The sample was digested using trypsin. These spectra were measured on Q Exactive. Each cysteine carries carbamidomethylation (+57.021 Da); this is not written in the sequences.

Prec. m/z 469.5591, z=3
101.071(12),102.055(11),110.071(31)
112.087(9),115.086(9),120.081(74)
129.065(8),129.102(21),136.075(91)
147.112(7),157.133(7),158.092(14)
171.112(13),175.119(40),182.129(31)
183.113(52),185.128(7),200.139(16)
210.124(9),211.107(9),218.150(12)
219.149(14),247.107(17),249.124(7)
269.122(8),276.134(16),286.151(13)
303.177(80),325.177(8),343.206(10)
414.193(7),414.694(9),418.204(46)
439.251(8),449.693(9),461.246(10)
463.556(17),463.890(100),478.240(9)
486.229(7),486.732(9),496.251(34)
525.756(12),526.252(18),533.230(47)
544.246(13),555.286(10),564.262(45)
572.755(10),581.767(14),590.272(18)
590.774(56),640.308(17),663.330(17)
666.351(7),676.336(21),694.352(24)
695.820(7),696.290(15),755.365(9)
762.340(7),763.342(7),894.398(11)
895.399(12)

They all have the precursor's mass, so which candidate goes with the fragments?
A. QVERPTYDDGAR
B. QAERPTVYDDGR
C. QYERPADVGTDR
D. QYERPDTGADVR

Answer: A, QVERPTYDDGAR.

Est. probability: 99%
What each peak is: a1 at 101.071 | imm(E) at 102.055 | imm(R-NH3) at 112.087 | internal GA at 129.065 | imm(Y) at 136.075 | y1-NH3 at 158.092 | y1 at 175.119 | a2 at 200.139 | b2-H2O at 210.124 | b2-NH3 at 211.107 | y3-NH3 at 286.151 | y3 at 303.177 | y4 at 418.204 | prec-H2O 3+ at 463.556 | b8-H2O 2+ at 486.229 | b4-NH3 at 496.251 | y9 2+ at 525.756 | y5 at 533.230 | y10 2+ at 590.272 | b6-NH3 at 694.352 | y6 at 696.290 | y8 at 894.398 | y8 iso1 at 895.399